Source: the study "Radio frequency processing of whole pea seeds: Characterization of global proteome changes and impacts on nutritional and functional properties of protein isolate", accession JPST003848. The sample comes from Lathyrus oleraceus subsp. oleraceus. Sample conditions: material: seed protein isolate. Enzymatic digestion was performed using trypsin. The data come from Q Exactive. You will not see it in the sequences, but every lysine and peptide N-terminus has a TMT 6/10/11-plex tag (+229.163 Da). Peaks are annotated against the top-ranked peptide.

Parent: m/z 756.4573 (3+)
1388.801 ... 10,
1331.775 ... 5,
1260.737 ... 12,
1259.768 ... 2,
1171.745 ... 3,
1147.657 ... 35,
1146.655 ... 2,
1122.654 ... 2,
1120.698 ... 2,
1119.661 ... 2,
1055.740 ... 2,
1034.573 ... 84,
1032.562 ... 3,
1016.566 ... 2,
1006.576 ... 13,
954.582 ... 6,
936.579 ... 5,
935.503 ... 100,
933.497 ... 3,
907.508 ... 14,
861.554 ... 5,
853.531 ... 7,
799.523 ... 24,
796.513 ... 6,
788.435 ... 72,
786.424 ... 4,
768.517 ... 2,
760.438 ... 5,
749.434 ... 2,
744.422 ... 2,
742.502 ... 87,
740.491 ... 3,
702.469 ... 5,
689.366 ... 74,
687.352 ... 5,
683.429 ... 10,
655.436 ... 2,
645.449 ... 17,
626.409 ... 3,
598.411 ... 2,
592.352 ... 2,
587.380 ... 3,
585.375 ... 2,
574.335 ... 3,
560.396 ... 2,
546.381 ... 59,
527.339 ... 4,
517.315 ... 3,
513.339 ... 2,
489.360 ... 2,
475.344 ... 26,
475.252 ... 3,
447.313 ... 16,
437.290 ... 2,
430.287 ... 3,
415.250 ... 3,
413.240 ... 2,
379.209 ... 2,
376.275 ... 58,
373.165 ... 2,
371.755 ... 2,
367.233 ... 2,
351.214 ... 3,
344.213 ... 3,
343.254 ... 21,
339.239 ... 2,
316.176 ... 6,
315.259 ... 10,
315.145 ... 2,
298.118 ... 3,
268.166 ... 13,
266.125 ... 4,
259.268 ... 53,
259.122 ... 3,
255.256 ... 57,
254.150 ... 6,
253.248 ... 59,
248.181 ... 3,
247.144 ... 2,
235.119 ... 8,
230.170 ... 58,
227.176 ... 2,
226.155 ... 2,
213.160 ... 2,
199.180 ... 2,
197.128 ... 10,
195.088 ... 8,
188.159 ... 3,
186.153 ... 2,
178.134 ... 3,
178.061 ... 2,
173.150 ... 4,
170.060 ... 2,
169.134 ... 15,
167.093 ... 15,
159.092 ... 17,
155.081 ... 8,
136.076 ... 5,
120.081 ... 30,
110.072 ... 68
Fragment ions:
| m/z | ion |
|---|---|
| 935.503 | b7 |
| 742.502 | y5 |
| 1034.573 | b8 |
| 689.366 | b5 |
| 788.435 | b6 |
| 110.072 | immonium H |
| 546.381 | y3 |
| 376.275 | y1 |
| 230.170 | cleaved tag |
| 1147.657 | b9 |
| 120.081 | immonium F |
| 475.344 | y2 |
| 343.254 | b1 |
| 645.449 | y4 |
| 167.093 | int GH-CO |
| 169.134 | int PV-CO |
| 907.508 | a7 |
| 268.166 | int PVA |
| 1006.576 | a8 |
| 1260.737 | b10 |
| 197.128 | int PV |
| 315.259 | a1 |
| 1388.801 | b12 |
| 195.088 | int GH |
| 235.119 | int HP |
| 760.438 | a6 |
| 1331.775 | b11 |
| 936.579 | y7 |
| 266.125 | int AGH |
| 574.335 | b4 |
| 517.315 | b3 |
| 430.287 | b2 |
| 247.144 | int VF |
| 199.180 | int IL-CO |
| 379.209 | int LAGH |
| 1016.566 | b8-H2O |
| 1119.661 | a9 |
| 367.233 | int PVAV |
| 227.176 | int IL |
| 371.755 | y5++ |
| 1120.698 | y9 |
| 213.160 | int VI |
Top candidate: LSSGDVFVILAGHPVAVK
P(correct): 99%
Molecular formula: C100[13C]8H177N23[15N]2O27
Theoretical neutral mass: 2266.3455 Da
Precursor mass error: +2.0 ppm
From protein: Cupin type-1 domain-containing protein (KIW84_055578, A0A9D4WW22)
Organism: Pisum sativum
Residues the ladder does not order: none